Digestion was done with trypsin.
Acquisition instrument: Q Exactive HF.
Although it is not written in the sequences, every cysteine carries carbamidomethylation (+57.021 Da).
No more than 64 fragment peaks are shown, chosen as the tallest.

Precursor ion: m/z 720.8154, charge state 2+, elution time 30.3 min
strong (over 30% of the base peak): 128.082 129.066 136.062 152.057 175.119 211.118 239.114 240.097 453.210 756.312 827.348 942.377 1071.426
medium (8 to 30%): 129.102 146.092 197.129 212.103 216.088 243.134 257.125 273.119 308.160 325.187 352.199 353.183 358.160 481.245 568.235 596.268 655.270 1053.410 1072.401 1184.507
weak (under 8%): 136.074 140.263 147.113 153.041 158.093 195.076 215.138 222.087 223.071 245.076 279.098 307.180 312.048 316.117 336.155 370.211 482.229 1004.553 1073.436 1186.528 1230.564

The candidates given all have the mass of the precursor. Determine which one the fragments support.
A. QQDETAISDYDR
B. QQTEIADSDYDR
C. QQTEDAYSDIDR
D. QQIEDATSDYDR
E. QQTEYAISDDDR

Answer: D

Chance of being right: 0.99
Annotated peaks: 175.12 y1, 453.21 y3, 239.11 b2-H2O, 240.10 b2-NH3, 827.35 y7, 942.38 y8, 1071.43 y9, 756.31 y6, 655.27 y5, 1184.51 y10, 257.13 b2, 353.18 b3-NH3, 352.20 b3-H2O, 1053.41 y9-H2O, 358.16 int IED, 243.13 int IE, 596.27 b5-H2O, 568.24 y4, 273.12 y2-NH3, 481.25 b4-H2O, 136.07 Imm-Y, 215.14 int IE-CO, 245.08 int ED, 482.23 b4-NH3, 158.09 y1-NH3, 279.10 int DY, 370.21 b3